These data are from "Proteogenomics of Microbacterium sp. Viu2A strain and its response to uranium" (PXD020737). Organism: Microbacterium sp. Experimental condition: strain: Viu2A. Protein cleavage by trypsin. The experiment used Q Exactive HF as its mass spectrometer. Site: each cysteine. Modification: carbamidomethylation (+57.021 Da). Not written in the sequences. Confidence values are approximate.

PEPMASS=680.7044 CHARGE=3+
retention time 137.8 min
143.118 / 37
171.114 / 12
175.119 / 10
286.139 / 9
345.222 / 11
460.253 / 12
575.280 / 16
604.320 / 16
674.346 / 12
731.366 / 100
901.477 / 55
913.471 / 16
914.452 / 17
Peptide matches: {"AGLTAAEVAELLGIGVDDVAR": "highly likely"}
Modifications: none | Chemical formula: C88H150N24O31 | Cleavages seen: 8 of 20 | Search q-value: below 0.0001 | From protein: DUF3071 domain-containing protein (F6W70_08880, A0AAD3X8H6) | Measured neutral mass: 2039.091 Da | Order not fixed by the main ion series: A1-E10, G13-I14, V19-A20
Peak annotations: {"internal-GL-CO": 143.118, "internal-GL": 171.114, "y1": 175.119, "internal-DVA": 286.139, "y3": 345.222, "y4": 460.253, "y5": 575.280, "y6": 674.346, "y7": 731.366, "y9": 901.477, "b10": 913.471}